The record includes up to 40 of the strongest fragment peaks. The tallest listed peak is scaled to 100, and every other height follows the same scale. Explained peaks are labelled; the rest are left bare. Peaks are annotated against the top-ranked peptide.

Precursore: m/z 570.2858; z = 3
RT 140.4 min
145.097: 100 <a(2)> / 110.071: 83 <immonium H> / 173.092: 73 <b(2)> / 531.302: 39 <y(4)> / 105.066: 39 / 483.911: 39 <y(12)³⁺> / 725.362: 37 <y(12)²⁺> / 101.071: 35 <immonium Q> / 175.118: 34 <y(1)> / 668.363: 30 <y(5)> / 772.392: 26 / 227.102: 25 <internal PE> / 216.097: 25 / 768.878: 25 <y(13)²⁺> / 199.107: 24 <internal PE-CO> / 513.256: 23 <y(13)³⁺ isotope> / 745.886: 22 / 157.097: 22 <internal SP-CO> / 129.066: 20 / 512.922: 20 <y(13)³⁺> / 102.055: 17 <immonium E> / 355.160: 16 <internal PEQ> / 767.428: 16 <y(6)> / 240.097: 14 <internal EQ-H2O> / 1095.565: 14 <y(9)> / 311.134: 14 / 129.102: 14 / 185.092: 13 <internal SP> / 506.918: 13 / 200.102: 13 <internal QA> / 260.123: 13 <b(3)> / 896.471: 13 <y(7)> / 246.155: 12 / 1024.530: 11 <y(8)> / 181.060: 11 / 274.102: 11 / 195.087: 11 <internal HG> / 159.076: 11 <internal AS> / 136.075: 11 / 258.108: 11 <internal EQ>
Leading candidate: TASPEQAQEVHGWIR, probability 0.99
Modified residues: none
Chemical formula: C74H113N23O24
Mass error: +1.6 ppm
Intensity explained: 78%
Cleavages seen: 9 of 14
Source protein: Triosephosphate isomerase (bma-tpi-1, A0A0J9YA50)
Measured neutral mass: 1707.836 Da
Residues the ladder does not order: T1-A2, P4-Q6, G12-I14

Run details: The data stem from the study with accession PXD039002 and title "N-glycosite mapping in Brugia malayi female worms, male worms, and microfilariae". The sample was obtained from Brugia malayi. Experimental condition: material: whole worms; time: adult male; treatment: PNGase F deglycosylation in 18O water; extract: total tryptic peptides (no enrichment). Digestion protease: trypsin. Instrument | Q Exactive.